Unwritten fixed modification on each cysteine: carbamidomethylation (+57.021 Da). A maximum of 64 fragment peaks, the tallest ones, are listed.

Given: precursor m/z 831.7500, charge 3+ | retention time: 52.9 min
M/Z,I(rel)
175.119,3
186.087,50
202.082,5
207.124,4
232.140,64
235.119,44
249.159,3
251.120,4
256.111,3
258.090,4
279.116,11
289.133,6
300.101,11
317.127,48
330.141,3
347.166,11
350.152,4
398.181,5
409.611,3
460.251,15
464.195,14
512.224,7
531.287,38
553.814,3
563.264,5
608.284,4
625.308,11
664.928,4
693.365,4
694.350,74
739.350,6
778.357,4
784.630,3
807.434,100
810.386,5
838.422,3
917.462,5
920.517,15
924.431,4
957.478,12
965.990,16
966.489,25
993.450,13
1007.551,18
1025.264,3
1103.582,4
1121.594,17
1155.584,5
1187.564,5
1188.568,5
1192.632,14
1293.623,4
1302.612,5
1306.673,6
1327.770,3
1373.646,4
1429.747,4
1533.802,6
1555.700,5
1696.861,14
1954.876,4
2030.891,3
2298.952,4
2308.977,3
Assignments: 175.119 = y1; 232.140 = y2; 347.166 = y3; 460.251 = y4; 531.287 = y5; 694.350 = y6; 807.434 = y7; 920.517 = y8; 1007.551 = y9; 1121.594 = y10; 1192.632 = y11; 1306.673 = y12; 1533.802 = y14; 1696.861 = y15; 917.462 = y16 2+; 965.990 = y17 2+; 186.087 = b2; 317.127 = b3; 464.195 = b4; 563.264 = b5; 1187.564 = b10; 330.141 = y3-NH3; 1103.582 = y10-H2O; 957.478 = y17-NH3 2+; 300.101 = b3-NH3; 1555.700 = b14-H2O; 778.357 = b14-H2O 2+; 289.133 = a3; 202.082 = int. NS; 207.124 = int. PH-CO; 235.119 = int. PH; 251.120 = int. MF-CO; 279.116 = int. MF; 350.152 = int. AMF; 398.181 = int. PHY; 512.224 = int. PHYN; 625.308 = int. PHYNL; 739.350 = int. PHYNLN; 966.489 = y17 2+ isotope; 1188.568 = b10 isotope
Best match: NAMFVPHYNLNANSIIYALN(deam)GR (confidence 0.99)
Chemical formula: C112H169N31O32S
Calculated mass: 2492.2271 Da
Mass error: +0.4 ppm
Matched intensity: 88%
Cleavages seen: 19 of 21
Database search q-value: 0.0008
Order taken from the database: N1-A2, N9-L10

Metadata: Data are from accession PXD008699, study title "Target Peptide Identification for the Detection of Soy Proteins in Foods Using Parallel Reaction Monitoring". The sample was sourced from Glycine max. Sample conditions: material: seed (soy ingredient); extract: Tris-HCl urea DTT PVPP buffer, tryptic digest. The sample was digested using trypsin. The fragmentation method was HCD, and the measurements were made on Q Exactive.